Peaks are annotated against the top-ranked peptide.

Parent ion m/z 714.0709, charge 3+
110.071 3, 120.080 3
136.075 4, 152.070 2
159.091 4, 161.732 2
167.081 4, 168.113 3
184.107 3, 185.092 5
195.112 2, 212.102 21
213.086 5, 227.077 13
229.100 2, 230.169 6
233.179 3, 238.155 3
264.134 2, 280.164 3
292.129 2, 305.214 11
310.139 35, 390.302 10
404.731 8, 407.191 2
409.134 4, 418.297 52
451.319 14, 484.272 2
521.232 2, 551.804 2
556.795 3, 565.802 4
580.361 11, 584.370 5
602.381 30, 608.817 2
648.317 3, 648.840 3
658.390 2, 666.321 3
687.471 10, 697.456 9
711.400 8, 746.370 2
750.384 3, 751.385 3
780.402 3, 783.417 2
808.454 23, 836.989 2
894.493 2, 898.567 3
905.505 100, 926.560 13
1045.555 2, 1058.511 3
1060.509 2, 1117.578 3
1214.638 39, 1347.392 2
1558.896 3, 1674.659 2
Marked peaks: 167.081 int PS-H2O, 184.107 int PN-CO, 185.092 int PS, 195.112 int PP, 212.102 int PN, 213.086 int PD, 229.100 int PM, 305.214 whole tag, 310.139 int PPD, 390.302 a1, 404.731 y4++, 407.191 int PPDP, 418.297 b1, 451.319 y1, 521.232 int PNPPD, 580.361 y2, 584.370 b3-H2O, 602.381 b3, 697.456 b4-H2O, 711.400 y3, 808.454 y4, 898.567 a6, 905.505 y5, 926.560 b6, 1117.578 y7, 1214.638 y8
Peptide matches:
  (tmtpro)-LPSIPNPPDPPMEK(tmtpro), confident, 99%
Mods: a TMTpro tag on the N-terminus and a TMTpro tag on K14
Monoisotopic mass: 2139.1895 Da
Precursor error: +0.6 ppm
Backbone bonds with an ion: 9 of 13
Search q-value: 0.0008
Protein's organism: Rattus norvegicus

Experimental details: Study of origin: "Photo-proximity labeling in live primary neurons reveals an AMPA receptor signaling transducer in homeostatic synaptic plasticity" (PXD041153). Origin (species): Rattus norvegicus. Sample conditions: material: primary neurons. The digestion used trypsin. The data come from Orbitrap Exploris 480. Where isotope peaks gave a fragment's charge, it was converted to its singly charged m/z.